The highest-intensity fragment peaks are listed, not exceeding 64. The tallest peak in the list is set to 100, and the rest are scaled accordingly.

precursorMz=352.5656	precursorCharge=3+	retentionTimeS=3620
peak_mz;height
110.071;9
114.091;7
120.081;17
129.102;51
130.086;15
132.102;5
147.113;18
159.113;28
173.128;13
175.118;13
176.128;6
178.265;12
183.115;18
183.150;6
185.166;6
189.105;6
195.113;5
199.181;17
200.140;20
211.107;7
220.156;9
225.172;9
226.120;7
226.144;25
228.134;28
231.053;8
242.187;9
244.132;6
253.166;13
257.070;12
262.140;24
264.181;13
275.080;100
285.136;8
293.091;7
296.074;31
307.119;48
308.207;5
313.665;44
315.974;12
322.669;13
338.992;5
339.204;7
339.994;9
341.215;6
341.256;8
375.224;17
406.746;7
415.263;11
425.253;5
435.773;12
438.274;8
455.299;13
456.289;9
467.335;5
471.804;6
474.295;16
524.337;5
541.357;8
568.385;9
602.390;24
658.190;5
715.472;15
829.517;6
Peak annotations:
- y(1), 147.113
- y(2), 262.140
- y(3), 375.224
- y(4), 474.295
- y(5), 602.390
- y(6), 715.472
- y(7), 829.517
- y(7)++, 415.263
- y(8)++, 471.804
- b(3), 341.215
- b(8)++, 455.299
- y(1)-H2O, 129.102
- y(1)-NH3, 130.086
- y(2)-H2O, 244.132
- y(4)-H2O, 456.289
- y(7)-NH3++, 406.746
- a(2), 199.181
- int LKV, 341.256
Proposed sequence: ILNLKVIDK (very high)
Modified residues: none
Formula: C49H90N12O13
Mass error: -0.1 ppm
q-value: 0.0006
Source protein: Chromobox protein homolog 6 (CBX6, O95503)
Organism: Homo sapiens
Precursor neutral mass: 1054.675 Da
Order not fixed by the main ion series: none

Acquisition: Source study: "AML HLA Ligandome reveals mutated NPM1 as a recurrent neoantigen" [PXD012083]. Material from Homo sapiens was analysed. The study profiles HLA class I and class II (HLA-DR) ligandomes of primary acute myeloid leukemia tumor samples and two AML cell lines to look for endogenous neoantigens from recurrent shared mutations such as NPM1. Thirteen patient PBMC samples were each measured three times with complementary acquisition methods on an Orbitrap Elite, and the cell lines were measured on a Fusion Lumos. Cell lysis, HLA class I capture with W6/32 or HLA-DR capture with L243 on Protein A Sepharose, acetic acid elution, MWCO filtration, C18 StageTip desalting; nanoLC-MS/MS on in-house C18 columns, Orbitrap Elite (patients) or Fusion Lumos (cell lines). Conditions of this sample: clinical group: acute myeloid leukemia; extract: HLA-bound peptides (immunoprecipitation). These peptides were analyzed without prior protease digestion. The technique used to fragment the peptides was HCD.